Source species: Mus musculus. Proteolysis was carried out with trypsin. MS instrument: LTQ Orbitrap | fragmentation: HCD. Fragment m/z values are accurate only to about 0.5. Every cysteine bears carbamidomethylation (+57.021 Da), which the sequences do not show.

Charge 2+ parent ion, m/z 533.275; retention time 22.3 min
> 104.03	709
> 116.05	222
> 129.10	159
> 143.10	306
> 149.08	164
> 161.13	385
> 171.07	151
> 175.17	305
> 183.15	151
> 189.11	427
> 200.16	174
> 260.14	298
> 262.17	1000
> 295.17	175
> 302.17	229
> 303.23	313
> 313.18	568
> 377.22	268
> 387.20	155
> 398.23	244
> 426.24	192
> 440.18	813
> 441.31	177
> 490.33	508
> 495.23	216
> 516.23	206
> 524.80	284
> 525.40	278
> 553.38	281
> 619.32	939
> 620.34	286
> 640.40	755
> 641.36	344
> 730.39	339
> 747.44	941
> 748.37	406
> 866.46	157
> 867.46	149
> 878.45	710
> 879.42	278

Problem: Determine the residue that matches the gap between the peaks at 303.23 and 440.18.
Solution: Difference 136.95, in line with histidine (H) (residue mass 137.06).

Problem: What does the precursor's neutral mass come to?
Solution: Evaluating 2 × (m/z − 1.00728) gives 1064.535 Da.

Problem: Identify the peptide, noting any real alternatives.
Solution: [Gln->pyro-Glu]-QSNLSIHQR, 99%

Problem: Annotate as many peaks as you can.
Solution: 440.18: y3 | 640.40: y5 | 313.18: b3 | 641.36: y5 isotope | 303.23: y2 | 175.17: y1 | 553.38: y4 | 377.22: y6++ | 398.23: a4 | 495.23: b5-H2O | 426.24: b4 | 441.31: y3 isotope | 295.17: b3-H2O | 171.07: a2